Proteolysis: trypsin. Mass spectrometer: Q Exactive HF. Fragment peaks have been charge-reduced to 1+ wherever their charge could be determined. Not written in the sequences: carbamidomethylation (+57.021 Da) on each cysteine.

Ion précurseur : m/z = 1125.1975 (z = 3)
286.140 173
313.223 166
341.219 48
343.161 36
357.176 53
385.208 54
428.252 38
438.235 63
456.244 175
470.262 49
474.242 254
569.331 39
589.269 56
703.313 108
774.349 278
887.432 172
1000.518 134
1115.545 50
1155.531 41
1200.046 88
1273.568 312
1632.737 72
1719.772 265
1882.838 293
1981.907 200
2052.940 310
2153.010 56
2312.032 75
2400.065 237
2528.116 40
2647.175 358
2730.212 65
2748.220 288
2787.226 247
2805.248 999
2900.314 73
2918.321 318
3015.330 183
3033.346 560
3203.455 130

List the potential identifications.
  AVGIDLGTTFSCVAVYSNDKCDIIANDQGNR [99%]

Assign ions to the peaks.
2805.248 y25
3033.346 y27
2647.175 y23
2918.321 y26
1273.568 y22 2+
2052.940 y18
1882.838 y16
2748.220 y24
774.349 y7
1719.772 y15
474.242 y4
2787.226 y25-H2O
1981.907 y17
3015.330 y27-H2O
456.244 b5
286.140 internal GID
887.432 y8
313.223 a4
1000.518 y9
3203.455 y29
703.313 y6
1200.046 y21 2+
2312.032 y20
2900.314 b27
1632.737 y14
2730.212 y24-H2O
438.235 b5-H2O
589.269 y5
385.208 internal VGID
1115.545 y10
341.219 b4
2528.116 y22-H2O
569.331 b6
428.252 a5